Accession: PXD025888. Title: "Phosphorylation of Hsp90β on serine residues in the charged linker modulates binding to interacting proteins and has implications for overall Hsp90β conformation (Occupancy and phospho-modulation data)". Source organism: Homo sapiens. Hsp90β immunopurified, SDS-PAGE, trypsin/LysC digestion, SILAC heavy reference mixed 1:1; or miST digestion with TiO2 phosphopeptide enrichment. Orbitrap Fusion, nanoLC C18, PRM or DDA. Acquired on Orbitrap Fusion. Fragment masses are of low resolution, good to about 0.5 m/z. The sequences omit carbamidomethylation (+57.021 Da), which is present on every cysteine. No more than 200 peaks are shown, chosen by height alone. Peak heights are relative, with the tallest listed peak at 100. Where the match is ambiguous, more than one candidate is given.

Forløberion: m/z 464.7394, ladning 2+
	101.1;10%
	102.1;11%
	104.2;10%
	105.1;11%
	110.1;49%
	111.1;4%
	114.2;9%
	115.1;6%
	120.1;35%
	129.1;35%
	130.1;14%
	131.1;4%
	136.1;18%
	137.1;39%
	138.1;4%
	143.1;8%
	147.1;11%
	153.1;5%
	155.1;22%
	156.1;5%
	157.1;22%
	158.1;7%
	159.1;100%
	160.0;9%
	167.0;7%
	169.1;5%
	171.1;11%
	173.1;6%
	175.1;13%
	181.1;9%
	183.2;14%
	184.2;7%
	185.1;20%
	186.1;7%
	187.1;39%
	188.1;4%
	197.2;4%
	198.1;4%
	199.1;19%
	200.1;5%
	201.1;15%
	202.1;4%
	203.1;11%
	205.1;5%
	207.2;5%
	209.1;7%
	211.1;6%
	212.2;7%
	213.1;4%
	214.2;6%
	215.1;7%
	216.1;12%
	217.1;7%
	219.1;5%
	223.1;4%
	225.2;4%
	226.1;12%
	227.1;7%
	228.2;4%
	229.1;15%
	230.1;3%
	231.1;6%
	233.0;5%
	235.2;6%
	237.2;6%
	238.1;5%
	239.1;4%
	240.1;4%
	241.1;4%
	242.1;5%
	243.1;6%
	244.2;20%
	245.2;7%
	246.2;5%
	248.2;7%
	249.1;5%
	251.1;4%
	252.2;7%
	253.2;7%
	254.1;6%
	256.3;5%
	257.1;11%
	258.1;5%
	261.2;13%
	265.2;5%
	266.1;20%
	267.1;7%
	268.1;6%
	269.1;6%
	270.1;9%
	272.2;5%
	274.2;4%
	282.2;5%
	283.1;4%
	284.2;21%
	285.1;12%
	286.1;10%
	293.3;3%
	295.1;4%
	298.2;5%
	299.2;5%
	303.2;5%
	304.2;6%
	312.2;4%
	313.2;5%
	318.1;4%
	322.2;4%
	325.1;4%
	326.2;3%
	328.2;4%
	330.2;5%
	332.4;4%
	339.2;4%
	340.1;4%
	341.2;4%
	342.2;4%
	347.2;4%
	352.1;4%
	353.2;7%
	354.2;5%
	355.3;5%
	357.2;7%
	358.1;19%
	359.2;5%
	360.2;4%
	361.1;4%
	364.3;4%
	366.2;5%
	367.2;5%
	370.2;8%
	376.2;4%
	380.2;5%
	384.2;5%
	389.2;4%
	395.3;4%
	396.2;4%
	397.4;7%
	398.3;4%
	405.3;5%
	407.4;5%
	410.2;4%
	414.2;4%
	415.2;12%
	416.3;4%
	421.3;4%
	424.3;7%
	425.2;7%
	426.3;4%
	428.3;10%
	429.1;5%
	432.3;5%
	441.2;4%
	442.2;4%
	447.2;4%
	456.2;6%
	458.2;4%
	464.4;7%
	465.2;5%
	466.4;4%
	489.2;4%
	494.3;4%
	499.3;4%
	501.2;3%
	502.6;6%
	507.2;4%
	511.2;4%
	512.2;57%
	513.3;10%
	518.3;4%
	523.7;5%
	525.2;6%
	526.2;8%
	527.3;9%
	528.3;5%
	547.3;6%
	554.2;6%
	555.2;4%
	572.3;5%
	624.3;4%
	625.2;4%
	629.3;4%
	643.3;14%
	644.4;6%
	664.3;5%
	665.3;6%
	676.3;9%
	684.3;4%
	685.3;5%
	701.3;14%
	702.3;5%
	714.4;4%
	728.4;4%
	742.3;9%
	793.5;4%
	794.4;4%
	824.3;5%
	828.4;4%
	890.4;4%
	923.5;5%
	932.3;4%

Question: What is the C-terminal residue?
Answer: It is lysine (K).

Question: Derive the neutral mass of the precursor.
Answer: It comes to 927.464 Da, via (m/z − 1.00728) × 2.

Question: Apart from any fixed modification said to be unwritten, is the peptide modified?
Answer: Yes: a heavy SILAC label on K8.

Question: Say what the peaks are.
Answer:
  104.2 imm M
  137.1 y1-H2O
  155.1 y1
  159.1 a2
  169.1 b2-H2O
  187.1 b2
  266.1 y2-H2O
  284.2 y2
  286.1 b3
  415.2 y3
  416.3 y3 isotope
  512.2 y4
  513.3 y4 isotope
  643.3 y5
  644.4 y5 isotope
  742.3 y6

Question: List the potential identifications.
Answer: SVVMPMEK(+8)
Estimated probability: 0.99

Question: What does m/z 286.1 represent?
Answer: For m/z 286.1, the assignment is b3: the first 3 residues (SVV), charge 1+.

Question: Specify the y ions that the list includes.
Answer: y1, y2, y3, y4, y5 and y6.

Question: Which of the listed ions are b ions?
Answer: b2 and b3.